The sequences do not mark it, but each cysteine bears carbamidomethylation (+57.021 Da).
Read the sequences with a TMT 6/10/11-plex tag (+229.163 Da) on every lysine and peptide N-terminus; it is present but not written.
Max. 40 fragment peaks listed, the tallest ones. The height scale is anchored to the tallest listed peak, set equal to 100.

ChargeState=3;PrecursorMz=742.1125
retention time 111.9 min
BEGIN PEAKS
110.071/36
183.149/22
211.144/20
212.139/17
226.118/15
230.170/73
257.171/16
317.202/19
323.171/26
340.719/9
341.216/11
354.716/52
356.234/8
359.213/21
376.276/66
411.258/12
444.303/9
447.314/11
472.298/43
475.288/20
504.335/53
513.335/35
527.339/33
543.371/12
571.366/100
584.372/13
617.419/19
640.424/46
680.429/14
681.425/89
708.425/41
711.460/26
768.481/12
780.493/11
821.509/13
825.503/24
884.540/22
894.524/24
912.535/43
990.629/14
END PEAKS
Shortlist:
1. SPLLAGGSPPQPIVPAHK, 99%
Modifications: only the fixed ones
Chemical formula: C97[13C]8H172N24[15N]2O26
Theoretical neutral mass: 2223.3145 Da
Error: +0.5 ppm
Neutral mass: 2223.316 Da
Assigned peaks: immonium H 110.071, internal-PL-CO 183.149, internal-PL 211.144, internal-PQ 226.118, tag ion 230.170, y2++ 257.171, b1 317.202, internal-PPQ 323.171, y4++ 341.216, y1 376.276, y2 513.335, b3 527.339, y3 584.372, b4 640.424, y4 681.425, b5 711.460, b6 768.481, y5 780.493, b7 825.503, a8 884.540, b8-H2O 894.524, b8 912.535, y7 990.629

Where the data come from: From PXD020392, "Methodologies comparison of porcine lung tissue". The sample is from Sus scrofa domesticus. Recorded for this sample: material: lung tissue; tmt mix: control and hydrogen sulfide inhalation lung samples; fraction: fraction 4. Peptides were produced with trypsin as the protease. How were the spectra acquired? On Orbitrap Fusion Lumos, using HCD.